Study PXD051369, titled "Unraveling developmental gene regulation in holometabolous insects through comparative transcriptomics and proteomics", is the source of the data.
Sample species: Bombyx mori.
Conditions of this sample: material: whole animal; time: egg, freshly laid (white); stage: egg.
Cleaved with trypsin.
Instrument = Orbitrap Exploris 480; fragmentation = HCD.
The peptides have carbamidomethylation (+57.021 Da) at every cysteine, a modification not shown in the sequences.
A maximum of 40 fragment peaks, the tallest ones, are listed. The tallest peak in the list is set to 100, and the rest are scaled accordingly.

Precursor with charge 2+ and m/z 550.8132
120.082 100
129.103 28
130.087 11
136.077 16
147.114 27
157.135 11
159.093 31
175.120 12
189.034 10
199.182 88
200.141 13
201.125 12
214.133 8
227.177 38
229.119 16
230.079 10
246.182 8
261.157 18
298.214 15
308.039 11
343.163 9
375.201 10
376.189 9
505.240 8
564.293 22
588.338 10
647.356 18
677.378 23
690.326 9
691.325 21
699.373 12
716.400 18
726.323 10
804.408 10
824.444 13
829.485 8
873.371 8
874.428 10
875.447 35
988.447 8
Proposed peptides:
* LIALWENNK (confidence 99%)
Mods: none; Monoisotopic mass: 1099.6026 Da; Precursor error: +8.4 ppm; Share of listed intensity explained: 37%; Cleavages seen: 6 of 8; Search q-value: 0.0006; Precursor neutral mass: 1099.612 Da; Order not shown by the fragments: W5-E6
What each peak is:
- 199.182: a2+
- 227.177: b2+
- 159.093: W immonium
- 129.103: y1-H2O+
- 147.114: y1+
- 261.157: y2+
- 298.214: b3+
- 130.087: y1-NH3+
- 375.201: y3+
- 690.326: y5+
Further peaks fit a co-eluting peptide: NIAHGALFLQDNLVK, 3+, precursor 551.65. Ions: y2+ 246.182, b6+ 564.293, y5+ 588.338, b7+ 677.378, y6+ 716.400, b8+ 824.444, y7+ 829.485